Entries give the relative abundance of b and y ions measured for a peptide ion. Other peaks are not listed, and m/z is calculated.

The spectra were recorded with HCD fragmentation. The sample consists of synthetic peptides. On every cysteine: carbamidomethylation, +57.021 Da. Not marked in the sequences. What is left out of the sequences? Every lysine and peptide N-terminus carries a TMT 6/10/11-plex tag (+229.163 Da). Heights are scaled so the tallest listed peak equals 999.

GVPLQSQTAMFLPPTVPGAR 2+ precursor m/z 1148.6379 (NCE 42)
    175.119   220 (y1)
    246.156   20 (y2)
    287.192   999 (b1)
    386.260   699 (b2)
    400.230   290 (y4)
    483.313   60 (b3)
    499.299   70 (y5)
    596.397   110 (b4)
    697.399   60 (y7)
    724.456   100 (b5)
    794.452   310 (y8)
    811.488   30 (b6)
    907.536   40 (y9)
    939.546   40 (b7)
    1040.594   30 (b8)
    1054.604   40 (y10)
    1111.631   40 (b9)
    1185.645   30 (y11)
    1242.671   30 (b10)
    1256.682   30 (y12)

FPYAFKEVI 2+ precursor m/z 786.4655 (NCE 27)
    377.239   999 (b1)
    474.291   30 (b2)
    598.350   120 (y8++)
    606.863   120 (b6++)
    637.355   40 (b3)
    671.384   350 (b7++)
    708.392   70 (b4)
    717.471   60 (y4)
    720.918   639 (b8++)
    855.460   30 (b5)
    864.539   80 (y5)
    935.576   50 (y6)
    1098.640   20 (y7)
    1195.692   699 (y8)

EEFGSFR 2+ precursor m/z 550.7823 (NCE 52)
    175.119   999 (y1)
    322.187   120 (y2)
    359.213   689 (b1)
    409.219   40 (y3)
    466.241   70 (y4)
    488.255   859 (b2)
    613.309   80 (y5)
    635.324   180 (b3)
    692.345   170 (b4)
    742.352   40 (y6)
    779.377   20 (b5)

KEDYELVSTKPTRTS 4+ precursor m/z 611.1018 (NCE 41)
    106.050   30 (y1)
    207.098   30 (y2)
    294.218   60 (b1++)
    358.739   150 (b2++)
    363.199   40 (y3)
    416.252   999 (b3++)
    459.782   30 (y6++)
    464.246   20 (y4)
    497.784   140 (b4++)
    510.306   50 (y7++)
    553.822   70 (y8++)
    561.299   210 (y5)
    562.305   739 (b5++)
    587.428   20 (b1)
    603.356   70 (y9++)
    618.847   290 (b6++)
    627.703   70 (b10+++)
    659.898   60 (y10++)
    668.382   100 (b7++)
    693.736   20 (b12+++)
    711.898   40 (b8++)
    716.471   20 (b2)
    724.420   30 (y11++)
    762.422   230 (b9++)
    805.951   60 (y12++)
    831.498   40 (b3)
    918.557   30 (y6)
    1019.605   40 (y7)
    1106.637   70 (y8)
    1123.604   50 (b5)
    1205.705   30 (y9)
    1236.688   20 (b6)
    1318.789   20 (y10)

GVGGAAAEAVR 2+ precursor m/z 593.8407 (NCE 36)
    175.119   999 (y1)
    274.187   50 (y2)
    287.192   120 (b1)
    345.224   230 (y3)
    386.260   100 (b2)
    545.304   40 (y5)
    571.340   140 (b5)
    642.377   230 (b6)
    713.414   200 (b7)
    801.421   190 (y9)
    842.457   260 (b8)
    900.490   90 (y10)
    913.494   190 (b9)
    1012.562   160 (b10)

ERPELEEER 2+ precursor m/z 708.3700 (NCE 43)
    175.119   999 (y1)
    304.162   729 (y2)
    359.213   210 (b1)
    371.208   120 (b4++)
    433.204   230 (y3)
    492.272   90 (b6++)
    515.314   160 (b2)
    529.267   110 (y8++)
    556.793   90 (b7++)
    675.331   140 (y5)
    741.409   120 (b4)
    901.426   350 (y7)
    983.536   120 (b6)
    1112.578   100 (b7)
    1241.621   120 (b8)

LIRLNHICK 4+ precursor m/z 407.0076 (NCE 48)
    306.723   769 (b3++)
    343.254   879 (b1)
    363.265   80 (b4++)
    376.276   779 (y1)
    420.287   519 (b5++)
    456.338   420 (b2)
    488.816   30 (b6++)
    536.306   999 (y2)
    612.439   60 (b3)
    649.390   100 (y3)
    725.523   40 (b4)
    839.566   150 (b5)